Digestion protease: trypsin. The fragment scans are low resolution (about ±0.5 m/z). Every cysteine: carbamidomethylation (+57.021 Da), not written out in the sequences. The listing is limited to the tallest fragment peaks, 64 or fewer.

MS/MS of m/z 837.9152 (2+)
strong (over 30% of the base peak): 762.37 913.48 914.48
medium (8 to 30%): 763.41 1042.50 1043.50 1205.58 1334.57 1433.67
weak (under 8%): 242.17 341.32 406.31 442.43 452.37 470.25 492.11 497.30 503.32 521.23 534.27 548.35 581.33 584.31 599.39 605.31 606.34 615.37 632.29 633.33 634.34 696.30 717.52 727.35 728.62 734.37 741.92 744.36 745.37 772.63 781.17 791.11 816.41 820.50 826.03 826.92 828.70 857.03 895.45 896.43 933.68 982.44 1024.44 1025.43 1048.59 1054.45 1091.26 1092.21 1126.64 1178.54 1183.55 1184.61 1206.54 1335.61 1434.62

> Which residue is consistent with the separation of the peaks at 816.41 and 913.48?
Gap of 97.07 observed, consistent with residue mass 97.05 for proline (P).

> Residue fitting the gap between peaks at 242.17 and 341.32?
The gap equals 99.15 and corresponds to valine (V), which has a residue mass of 99.07.

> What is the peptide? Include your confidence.
LQVEYEPPNIDETK
Confidence in the match: confident, 99%

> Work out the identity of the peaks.
| m/z | ion |
|---|---|
| 242.17 | b2 |
| 341.32 | b3 |
| 470.25 | b4 |
| 492.11 | y4 |
| 633.33 | b5 |
| 717.52 | y12(2+) |
| 734.37 | a6 |
| 744.36 | b6-18 |
| 762.37 | b6 |
| 763.41 | b6 isotope |
| 816.41 | y7 |
| 895.45 | y8-18 |
| 913.48 | y8 |
| 914.48 | y8 isotope |
| 1024.44 | y9-18 |
| 1042.50 | y9 |
| 1043.50 | y9 isotope |
| 1183.55 | b10 |
| 1184.61 | b10 isotope |
| 1205.58 | y10 |
| 1206.54 | y10 isotope |
| 1334.57 | y11 |
| 1335.61 | y11 isotope |
| 1433.67 | y12 |
| 1434.62 | y12 isotope |

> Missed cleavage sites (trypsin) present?
Missed cleavages: none.

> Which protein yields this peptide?
UDP-glucose:glycoprotein glucosyltransferase 1 (CGI_10019410, K1RTD6), residues 1427 to 1440.

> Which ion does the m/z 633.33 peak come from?
m/z 633.33 represents b5, namely the first 5 residues (LQVEY), charge 1+.

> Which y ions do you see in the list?
y4, y7, y8, y9, y10, y11 and y12.